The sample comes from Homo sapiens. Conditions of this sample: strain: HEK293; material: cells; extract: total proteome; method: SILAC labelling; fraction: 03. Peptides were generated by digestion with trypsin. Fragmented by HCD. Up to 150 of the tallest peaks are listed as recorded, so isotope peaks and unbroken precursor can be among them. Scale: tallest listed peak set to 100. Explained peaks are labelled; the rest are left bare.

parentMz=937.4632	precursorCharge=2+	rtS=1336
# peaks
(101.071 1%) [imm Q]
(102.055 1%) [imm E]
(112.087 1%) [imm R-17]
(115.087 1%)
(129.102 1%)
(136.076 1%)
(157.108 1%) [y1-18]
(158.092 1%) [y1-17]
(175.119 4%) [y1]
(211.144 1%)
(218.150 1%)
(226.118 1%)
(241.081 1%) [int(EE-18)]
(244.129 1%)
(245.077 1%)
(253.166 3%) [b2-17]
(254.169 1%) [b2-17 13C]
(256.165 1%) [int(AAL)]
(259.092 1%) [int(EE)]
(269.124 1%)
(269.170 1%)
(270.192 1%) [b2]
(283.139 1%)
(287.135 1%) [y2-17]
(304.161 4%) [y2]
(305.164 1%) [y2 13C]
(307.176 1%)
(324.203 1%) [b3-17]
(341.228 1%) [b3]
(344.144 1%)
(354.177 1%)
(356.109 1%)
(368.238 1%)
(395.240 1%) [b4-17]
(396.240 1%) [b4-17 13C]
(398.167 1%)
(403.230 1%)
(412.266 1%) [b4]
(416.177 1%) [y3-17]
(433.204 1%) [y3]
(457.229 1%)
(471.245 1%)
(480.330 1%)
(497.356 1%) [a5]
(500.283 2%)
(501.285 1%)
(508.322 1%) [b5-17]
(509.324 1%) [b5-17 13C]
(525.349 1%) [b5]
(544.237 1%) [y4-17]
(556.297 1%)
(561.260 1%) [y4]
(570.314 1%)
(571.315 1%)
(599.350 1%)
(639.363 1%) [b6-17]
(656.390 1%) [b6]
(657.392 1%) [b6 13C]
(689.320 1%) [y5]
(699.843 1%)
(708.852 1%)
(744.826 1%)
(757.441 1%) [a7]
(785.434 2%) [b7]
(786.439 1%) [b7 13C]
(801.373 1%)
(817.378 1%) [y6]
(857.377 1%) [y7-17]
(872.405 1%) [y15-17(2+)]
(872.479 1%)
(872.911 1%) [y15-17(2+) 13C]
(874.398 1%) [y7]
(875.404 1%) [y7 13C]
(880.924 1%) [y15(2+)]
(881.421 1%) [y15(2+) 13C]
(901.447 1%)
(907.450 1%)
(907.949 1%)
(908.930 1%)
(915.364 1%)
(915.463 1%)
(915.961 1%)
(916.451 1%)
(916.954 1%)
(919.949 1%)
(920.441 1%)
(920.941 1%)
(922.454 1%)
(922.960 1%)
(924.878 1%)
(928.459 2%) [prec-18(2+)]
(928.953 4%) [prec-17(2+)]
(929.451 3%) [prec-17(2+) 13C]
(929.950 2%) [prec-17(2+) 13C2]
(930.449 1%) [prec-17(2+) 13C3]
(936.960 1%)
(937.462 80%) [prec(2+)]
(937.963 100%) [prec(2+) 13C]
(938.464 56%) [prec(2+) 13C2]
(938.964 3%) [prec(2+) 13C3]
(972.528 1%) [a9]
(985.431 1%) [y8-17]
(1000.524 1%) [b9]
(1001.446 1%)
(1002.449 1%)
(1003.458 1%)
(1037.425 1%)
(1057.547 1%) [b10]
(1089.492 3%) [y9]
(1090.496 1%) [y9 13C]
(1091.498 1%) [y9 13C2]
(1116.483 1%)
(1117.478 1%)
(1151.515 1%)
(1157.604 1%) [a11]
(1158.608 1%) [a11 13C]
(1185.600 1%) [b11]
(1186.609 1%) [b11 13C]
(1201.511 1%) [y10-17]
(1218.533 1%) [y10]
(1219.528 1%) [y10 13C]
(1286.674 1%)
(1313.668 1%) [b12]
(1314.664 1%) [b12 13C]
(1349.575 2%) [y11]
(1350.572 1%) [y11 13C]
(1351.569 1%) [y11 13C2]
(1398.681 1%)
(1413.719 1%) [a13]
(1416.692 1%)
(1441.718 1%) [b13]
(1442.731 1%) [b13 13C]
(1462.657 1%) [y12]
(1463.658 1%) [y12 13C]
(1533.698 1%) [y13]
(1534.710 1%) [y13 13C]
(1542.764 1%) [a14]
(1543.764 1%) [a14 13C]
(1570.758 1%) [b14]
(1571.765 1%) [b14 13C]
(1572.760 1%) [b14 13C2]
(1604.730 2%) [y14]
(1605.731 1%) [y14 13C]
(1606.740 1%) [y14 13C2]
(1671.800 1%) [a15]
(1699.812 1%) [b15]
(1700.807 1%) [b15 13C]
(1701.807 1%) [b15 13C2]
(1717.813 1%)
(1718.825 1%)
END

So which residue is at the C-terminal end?
It is arginine (R).

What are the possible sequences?
LRAALMESQGQQQEER - 0.99

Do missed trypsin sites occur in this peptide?
Missed after R2; count 1.

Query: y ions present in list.
y1, y2, y3, y4, y5, y6, y7, y9, y10, y11, y12, y13, y14 and y15.

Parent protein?
Nuclear mitotic apparatus protein 1 (NUMA1, Q14980), residues 984 to 999.